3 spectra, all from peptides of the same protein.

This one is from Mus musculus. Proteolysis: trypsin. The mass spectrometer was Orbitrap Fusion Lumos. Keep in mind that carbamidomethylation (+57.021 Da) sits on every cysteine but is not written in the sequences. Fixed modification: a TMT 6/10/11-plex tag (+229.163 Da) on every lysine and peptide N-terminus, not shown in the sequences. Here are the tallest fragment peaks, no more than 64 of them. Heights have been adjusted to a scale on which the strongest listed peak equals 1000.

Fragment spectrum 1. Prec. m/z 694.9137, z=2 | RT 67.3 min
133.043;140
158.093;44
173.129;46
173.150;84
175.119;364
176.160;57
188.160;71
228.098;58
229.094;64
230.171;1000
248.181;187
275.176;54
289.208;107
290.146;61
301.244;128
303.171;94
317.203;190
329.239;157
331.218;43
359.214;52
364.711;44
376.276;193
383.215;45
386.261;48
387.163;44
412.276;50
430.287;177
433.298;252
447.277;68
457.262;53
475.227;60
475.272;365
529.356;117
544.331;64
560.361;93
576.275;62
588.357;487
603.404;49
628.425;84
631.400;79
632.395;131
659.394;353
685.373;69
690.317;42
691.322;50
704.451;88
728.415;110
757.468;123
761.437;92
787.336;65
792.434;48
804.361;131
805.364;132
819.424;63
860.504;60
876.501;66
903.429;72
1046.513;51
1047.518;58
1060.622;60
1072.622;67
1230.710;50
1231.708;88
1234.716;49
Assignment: SPVGDTGLGK (near certain)
Peak identities: cleaved tag 230.17, a1 289.21, b1 317.20, y1 376.28, a2 386.26, y2 433.30, y3-17 529.36, y4 603.40, b5 685.37, y5 704.45, y7 876.50, y9 1072.62
Likely co-fragmented peptide: VTVVEAQGK, 2+, precursor 694.93. Ions: b2 430.29, b4 628.43, y4 632.40, b5 757.47, y5 761.44, y6 860.50, y8 1060.62

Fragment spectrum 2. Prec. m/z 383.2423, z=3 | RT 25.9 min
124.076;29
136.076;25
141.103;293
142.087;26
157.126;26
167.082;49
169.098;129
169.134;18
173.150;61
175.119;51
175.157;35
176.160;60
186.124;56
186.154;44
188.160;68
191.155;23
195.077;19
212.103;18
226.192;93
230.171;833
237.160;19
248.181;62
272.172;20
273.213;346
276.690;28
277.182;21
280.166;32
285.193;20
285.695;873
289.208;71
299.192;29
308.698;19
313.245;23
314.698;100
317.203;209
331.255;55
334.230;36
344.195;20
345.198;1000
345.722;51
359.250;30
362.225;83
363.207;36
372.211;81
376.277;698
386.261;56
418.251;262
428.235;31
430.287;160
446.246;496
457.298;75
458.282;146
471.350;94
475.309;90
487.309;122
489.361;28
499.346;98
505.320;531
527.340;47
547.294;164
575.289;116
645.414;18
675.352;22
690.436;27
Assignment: SLGVGEK (very likely)
Peak identities: cleaved tag 230.17, a1 289.21, b1 317.20, y1-17 359.25, y1 376.28, b2 430.29, b3 487.31, y2 505.32

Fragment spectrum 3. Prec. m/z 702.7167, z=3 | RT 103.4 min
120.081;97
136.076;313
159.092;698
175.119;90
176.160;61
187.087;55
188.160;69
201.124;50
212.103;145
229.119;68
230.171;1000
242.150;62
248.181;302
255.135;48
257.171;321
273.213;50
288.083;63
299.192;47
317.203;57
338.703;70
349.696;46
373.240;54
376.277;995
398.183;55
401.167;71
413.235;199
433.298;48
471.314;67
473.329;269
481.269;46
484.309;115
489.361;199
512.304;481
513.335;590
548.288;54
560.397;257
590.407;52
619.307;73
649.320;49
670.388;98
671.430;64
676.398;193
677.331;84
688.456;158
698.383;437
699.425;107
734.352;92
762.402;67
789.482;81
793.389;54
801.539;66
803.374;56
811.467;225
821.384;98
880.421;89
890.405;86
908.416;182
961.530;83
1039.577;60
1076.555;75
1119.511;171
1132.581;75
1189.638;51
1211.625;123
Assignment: SSGSEGSSPNWLQALK (near certain)
Peak identities: imm. W 159.09, cleaved tag 230.17, b1 317.20, y1 376.28, internal PNW 398.18, y2 489.36, b4 548.29, y3 560.40, y4-17 671.43, b5 677.33, y4 688.46, b6 734.35, a7 793.39, y5 801.54, b7-18 803.37, b7 821.38, a8 880.42, b8-18 890.41, b8 908.42, b10 1119.51

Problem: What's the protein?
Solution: 182 kDa tankyrase-1-binding protein (Tnks1bp1, P58871).